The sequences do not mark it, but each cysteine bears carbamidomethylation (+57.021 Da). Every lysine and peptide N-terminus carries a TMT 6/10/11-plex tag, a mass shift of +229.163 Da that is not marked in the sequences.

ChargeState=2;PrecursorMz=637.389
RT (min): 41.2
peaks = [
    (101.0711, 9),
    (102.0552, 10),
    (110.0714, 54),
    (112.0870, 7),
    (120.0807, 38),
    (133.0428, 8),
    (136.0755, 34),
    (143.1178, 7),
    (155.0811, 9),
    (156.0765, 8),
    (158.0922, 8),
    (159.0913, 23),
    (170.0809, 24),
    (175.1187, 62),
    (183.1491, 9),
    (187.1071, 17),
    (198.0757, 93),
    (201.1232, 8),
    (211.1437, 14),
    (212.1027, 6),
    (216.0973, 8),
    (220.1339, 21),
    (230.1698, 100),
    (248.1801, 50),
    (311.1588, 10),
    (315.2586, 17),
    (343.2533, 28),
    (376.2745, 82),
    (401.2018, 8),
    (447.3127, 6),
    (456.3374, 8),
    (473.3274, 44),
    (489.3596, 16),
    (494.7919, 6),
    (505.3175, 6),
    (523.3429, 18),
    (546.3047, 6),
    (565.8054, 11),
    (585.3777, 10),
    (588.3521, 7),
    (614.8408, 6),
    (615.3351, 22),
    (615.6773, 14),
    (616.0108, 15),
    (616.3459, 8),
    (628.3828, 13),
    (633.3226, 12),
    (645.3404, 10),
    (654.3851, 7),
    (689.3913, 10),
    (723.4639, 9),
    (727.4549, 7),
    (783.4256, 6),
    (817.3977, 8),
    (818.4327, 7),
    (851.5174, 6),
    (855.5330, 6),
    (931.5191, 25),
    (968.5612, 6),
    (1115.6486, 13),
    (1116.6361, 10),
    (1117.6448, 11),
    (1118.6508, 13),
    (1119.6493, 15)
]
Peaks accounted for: 175.1187 = y1 +R, 689.3913 = y7, 818.4327 = y8 +E, 931.5191 = y9 +L, 343.2533 = b1 +I, 456.3374 = b2 +L, 585.3777 = b3 +E, 727.4549 = b5 +AA, 158.0922 = y1-NH3, 968.5612 = b8-H2O, 315.2586 = a1, 628.3828 = precursor-H2O++, 102.0552 = Imm-E, 112.0870 = Imm-R-NH3, 230.1698 = intact tag
Best candidate: ILEAATASLR
How sure: firm, 99%
Mods: only the fixed ones | Order not fixed by the main ion series: T6-L9

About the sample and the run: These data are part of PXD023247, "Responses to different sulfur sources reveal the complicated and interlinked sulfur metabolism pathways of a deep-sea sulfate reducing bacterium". Species of origin: Oceanidesulfovibrio marinus. The sample: run type: fraction series; strain: CS1; material: cells. Protein cleavage by trypsin. Spectra were recorded on Q Exactive Plus using HCD fragmentation.